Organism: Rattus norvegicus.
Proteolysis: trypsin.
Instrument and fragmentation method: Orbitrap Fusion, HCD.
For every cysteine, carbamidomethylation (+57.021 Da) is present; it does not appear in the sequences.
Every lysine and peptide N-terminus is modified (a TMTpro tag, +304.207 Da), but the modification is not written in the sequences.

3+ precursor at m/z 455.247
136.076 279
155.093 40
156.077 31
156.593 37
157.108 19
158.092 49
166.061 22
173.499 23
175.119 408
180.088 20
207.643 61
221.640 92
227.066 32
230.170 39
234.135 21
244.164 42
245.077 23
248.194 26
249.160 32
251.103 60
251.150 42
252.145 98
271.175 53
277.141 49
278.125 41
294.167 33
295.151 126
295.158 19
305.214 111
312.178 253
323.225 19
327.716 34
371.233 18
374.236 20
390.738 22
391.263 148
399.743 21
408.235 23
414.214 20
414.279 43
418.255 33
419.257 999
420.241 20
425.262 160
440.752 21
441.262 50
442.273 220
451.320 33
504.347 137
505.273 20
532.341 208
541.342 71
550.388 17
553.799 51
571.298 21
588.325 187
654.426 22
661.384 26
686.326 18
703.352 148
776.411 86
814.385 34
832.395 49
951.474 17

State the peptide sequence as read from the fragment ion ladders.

The precursor's neutral mass is 1362.719 Da, given m/z 455.247 and charge 3+.

y series read C-terminus first; origin at water plus a proton (19.018):
y1 175.119: +156.101 = R
y2 312.178: +137.059 = H
y3 425.262: +113.084 = L/I
y4 588.325: +163.063 = Y
y5 703.352: +115.027 = D
y6 832.395: +129.043 = E
Last y ion to whole peptide (MH+): 531.33 = a gap that may be A + R, or L/I + N, or Q + V, after taking off the terminal +304.21 (this step gives no order)

b ions read from the N-terminal end; the starting point is a proton (1.007):
b1 419.257: +418.250 = N with the terminal +304.21
b2 532.341: +113.084 = L/I
b3 661.384: +129.043 = E
b4 776.411: +115.027 = D

NIEDYIHR is the matched peptide, and its calculated mass is 1362.722 Da. Telling L from I takes more than these masses.

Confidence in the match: high
Ion assignments: 419.26 (b(1)) | 175.12 (y(1)) | 136.08 (Imm-Y) | 312.18 (y(2)) | 532.34 (b(2)) | 588.33 (y(4)) | 425.26 (y(3)) | 703.35 (y(5)) | 391.26 (a(1)) | 504.35 (a(2)) | 295.15 (y(2)-NH3) | 305.21 (whole tag) | 776.41 (b(4)) | 832.40 (y(6)) | 158.09 (y(1)-NH3) | 251.15 (internal-IH) | 156.59 (y(2)^2) | 814.39 (y(6)-H2O) | 294.17 (y(2)-H2O) | 227.07 (internal-ED-H2O) | 661.38 (b(3)) | 245.08 (internal-ED) | 408.24 (y(3)-NH3) | 571.30 (y(4)-NH3) | 414.21 (internal-YIH) | 157.11 (y(1)-H2O) | 686.33 (y(5)-NH3)